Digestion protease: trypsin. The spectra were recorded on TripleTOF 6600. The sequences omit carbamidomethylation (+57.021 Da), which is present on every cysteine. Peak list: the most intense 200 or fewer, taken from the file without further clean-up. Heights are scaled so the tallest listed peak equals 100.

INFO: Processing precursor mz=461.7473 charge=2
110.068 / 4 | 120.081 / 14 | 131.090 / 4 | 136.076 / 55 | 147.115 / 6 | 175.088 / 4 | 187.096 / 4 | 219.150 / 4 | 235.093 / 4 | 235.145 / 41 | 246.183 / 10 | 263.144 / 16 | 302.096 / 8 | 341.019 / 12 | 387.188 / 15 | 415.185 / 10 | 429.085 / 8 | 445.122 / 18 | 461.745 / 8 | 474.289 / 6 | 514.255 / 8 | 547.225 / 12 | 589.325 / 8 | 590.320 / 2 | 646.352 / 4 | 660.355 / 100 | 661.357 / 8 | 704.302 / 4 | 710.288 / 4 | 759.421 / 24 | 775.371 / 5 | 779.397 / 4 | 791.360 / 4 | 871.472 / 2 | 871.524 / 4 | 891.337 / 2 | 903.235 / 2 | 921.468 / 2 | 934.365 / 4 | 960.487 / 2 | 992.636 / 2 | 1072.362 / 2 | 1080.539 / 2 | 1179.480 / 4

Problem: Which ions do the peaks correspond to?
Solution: 136.076: immonium Y, 147.115: y1, 235.145: a2, 246.183: y2, 263.144: b2, 415.185: ADDL internal, 474.289: y4, 589.325: y5, 660.355: y6, 661.357: y6 13C, 759.421: y7

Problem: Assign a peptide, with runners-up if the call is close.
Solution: YVADDLVK (very strong, 99%)

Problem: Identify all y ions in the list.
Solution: y1, y2, y4, y5, y6 and y7.